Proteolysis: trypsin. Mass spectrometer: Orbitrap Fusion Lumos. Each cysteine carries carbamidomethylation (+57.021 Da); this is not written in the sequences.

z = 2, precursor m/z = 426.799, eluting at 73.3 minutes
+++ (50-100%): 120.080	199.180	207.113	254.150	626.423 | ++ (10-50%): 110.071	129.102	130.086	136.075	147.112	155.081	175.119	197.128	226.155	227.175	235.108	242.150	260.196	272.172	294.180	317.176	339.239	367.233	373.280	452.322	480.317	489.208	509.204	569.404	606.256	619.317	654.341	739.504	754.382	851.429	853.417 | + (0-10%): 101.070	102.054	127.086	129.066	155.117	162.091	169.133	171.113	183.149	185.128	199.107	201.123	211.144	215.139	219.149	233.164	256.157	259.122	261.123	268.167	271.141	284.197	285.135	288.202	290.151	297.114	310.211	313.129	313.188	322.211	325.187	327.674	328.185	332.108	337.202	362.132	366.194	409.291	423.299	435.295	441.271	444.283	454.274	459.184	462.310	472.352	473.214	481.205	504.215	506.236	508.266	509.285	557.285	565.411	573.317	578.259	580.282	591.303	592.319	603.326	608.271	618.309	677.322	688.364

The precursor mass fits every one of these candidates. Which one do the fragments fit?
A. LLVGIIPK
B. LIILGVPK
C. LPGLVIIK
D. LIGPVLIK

Answer D: LIGPVLIK.

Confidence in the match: secure, 99%
Fragment matches: 626.423 (y6); 199.180 (a2); 254.150 (int. GPV); 367.233 (int. IGPV); 147.112 (y1); 129.102 (y1-H2O); 452.322 (a5); 260.196 (y2); 130.086 (y1-NH3); 373.280 (y3); 480.317 (b5); 739.504 (y7); 227.175 (b2); 569.404 (y5); 310.211 (int. PVL); 268.167 (int. IGP); 462.310 (b5-H2O); 472.352 (y4); 423.299 (int. PVLI); 284.197 (b3)